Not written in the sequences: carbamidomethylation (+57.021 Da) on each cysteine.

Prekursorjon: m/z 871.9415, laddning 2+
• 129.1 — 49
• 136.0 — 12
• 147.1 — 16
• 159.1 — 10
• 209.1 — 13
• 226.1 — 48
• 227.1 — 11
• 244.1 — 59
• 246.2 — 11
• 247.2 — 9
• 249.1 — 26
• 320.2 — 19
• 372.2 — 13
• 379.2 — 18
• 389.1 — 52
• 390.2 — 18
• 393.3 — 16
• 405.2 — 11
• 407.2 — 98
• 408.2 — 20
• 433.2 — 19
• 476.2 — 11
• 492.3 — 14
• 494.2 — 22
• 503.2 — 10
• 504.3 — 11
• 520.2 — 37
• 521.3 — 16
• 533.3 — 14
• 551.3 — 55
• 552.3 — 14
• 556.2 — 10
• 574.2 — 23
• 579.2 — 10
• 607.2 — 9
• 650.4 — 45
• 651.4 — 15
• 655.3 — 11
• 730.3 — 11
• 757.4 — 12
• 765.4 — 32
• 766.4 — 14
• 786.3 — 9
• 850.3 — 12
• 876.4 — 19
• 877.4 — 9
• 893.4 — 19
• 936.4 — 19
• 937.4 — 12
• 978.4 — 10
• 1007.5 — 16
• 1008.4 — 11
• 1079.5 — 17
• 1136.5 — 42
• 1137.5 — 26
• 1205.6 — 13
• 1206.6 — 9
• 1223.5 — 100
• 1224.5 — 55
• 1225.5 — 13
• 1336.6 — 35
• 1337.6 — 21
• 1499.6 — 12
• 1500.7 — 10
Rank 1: DKYISGWQDVGTFVK [99%]
PTMs: none; Formula: C81H119N19O24; Calculated monoisotopic mass: 1741.8675 Da; Bonds covered: 13 of 14; Precursor neutral mass: 1741.868 Da; Order taken from the database: D1-K2
Peak identities: y1-H2O+ 129.1, imm Y 136.0, y1+ 147.1, imm W 159.1, b2-H2O+ 226.1, b2+ 244.1, y2+ 246.2, a3+ 379.2, b3-H2O+ 389.1, y3+ 393.3, b3+ 407.2, b3+ M+1 408.2, y4-H2O+ 476.2, a4+ 492.3, y4+ 494.2, b4-NH3+ 503.2, b4+ 520.2, b4+ M+1 521.3, y5-H2O+ 533.3, y5+ 551.3, y5+ M+1 552.3, a5+ 579.2, b5+ 607.2, y6+ 650.4, y6+ M+1 651.4, y7+ 765.4, y7+ M+1 766.4, b7+ 850.3, y8-NH3+ 876.4, y8-NH3+ M+1 877.4, y8+ 893.4, b8+ 978.4, y9+ 1079.5, y10+ 1136.5, y10+ M+1 1137.5, y11-H2O+ 1205.6, y11+ 1223.5, y11+ M+1 1224.5, y12+ 1336.6, y12+ M+1 1337.6, y13+ 1499.6, y13+ M+1 1500.7

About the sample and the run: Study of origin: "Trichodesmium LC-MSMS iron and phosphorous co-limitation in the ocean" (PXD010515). The material is from Trichodesmium erythraeum IMS101. Sample details: strain: IMS101. Digestion enzyme: trypsin. The mass spectrometer was Orbitrap Fusion. The fragment scans are low resolution (about ±0.5 m/z).